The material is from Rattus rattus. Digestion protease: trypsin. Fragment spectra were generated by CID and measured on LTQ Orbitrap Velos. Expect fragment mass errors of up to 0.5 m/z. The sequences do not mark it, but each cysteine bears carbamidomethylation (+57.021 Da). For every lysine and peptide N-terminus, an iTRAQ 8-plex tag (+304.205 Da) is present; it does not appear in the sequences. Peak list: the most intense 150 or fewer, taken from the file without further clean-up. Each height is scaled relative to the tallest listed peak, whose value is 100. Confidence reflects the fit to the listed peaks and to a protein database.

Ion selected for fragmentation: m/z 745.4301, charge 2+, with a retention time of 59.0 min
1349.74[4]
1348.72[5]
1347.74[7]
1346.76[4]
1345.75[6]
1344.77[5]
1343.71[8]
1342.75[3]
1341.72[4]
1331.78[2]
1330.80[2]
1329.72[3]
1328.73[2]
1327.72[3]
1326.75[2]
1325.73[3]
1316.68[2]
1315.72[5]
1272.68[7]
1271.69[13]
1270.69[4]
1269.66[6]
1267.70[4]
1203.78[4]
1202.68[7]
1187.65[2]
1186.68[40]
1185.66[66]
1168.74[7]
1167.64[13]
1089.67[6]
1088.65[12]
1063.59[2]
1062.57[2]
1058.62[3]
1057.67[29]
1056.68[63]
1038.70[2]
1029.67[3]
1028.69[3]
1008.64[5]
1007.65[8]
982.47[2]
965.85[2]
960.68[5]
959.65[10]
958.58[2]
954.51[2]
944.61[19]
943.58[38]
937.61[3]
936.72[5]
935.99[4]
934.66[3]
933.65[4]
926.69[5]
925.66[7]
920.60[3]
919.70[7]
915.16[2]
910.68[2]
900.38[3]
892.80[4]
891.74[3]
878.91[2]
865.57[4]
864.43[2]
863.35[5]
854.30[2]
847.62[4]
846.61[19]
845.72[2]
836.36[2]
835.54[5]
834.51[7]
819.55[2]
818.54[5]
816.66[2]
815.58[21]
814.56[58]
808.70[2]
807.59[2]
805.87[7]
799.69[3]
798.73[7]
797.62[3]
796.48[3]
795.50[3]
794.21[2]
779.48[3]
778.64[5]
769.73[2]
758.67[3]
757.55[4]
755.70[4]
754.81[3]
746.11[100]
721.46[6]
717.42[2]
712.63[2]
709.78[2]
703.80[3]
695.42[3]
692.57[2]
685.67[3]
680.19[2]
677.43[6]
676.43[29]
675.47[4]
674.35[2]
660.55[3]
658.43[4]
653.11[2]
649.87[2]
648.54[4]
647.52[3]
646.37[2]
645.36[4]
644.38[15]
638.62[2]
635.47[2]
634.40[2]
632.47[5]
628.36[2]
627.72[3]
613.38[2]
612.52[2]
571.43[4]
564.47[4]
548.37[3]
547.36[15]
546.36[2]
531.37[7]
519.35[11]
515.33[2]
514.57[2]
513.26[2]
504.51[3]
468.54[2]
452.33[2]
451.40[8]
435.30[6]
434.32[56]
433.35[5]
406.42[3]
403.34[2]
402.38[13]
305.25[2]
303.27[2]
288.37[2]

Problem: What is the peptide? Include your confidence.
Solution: EIEGLLENIR
Confidence in the match: 99%
Not ruled out: n/a

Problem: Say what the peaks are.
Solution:
402.38 y3+
531.37 y4+
644.38 y5+
757.55 y6+
814.56 y7+
943.58 y8+
1056.68 y9+
434.32 b1+
547.36 b2+
676.43 b3+
846.61 b5+
959.65 b6+
1088.65 b7+
1202.68 b8+
1315.72 b9+
796.48 y7-H2O+
925.66 y8-H2O+
1038.70 y9-H2O+
658.43 b3-H2O+
1185.66 b8-NH3+
519.35 a2+
648.54 a3+
818.54 a5+
403.34 y3+ M+1
435.30 b1+ M+1
548.37 b2+ M+1
645.36 y5+ M+1
677.43 b3+ M+1
815.58 y7+ M+1
847.62 b5+ M+1
926.69 y8-H2O+ M+1
944.61 y8+ M+1
960.68 b6+ M+1
1057.67 y9+ M+1
1089.67 b7+ M+1
1186.68 b8-NH3+ M+1
1203.78 b8+ M+1
1316.68 b9+ M+1

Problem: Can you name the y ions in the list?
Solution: y3, y4, y5, y6, y7, y8 and y9.